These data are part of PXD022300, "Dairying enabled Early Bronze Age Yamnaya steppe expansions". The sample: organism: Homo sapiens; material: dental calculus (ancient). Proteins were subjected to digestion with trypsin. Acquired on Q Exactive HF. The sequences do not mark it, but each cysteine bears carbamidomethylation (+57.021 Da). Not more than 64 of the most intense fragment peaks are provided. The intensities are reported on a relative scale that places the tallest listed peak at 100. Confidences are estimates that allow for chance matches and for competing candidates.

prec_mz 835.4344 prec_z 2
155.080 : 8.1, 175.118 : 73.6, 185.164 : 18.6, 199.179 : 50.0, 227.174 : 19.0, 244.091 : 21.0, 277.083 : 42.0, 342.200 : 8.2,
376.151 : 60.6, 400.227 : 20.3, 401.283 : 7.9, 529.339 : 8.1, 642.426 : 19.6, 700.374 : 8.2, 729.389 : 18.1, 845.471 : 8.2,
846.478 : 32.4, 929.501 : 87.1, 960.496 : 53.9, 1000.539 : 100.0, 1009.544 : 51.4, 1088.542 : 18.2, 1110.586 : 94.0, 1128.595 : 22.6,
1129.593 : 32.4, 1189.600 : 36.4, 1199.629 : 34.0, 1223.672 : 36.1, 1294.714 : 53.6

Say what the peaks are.
175.118 = y1 +R | 400.227 = y4 +GPA | 846.478 = y8 | 1009.544 = y9 +Y | 1110.586 = y10 +T | 1223.672 = y11 +L | 1294.714 = y12 +A | 277.083 = b2 +M[Oxidation]E | 376.151 = b3 +V | 155.080 = int(GP)

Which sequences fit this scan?
M[Oxidation]EVALTYIYGIGPAR, probability 99%

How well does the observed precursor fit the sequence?
m/z calculated: 835.4345. Resulting error: -0.2 ppm.

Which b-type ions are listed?
b2 and b3.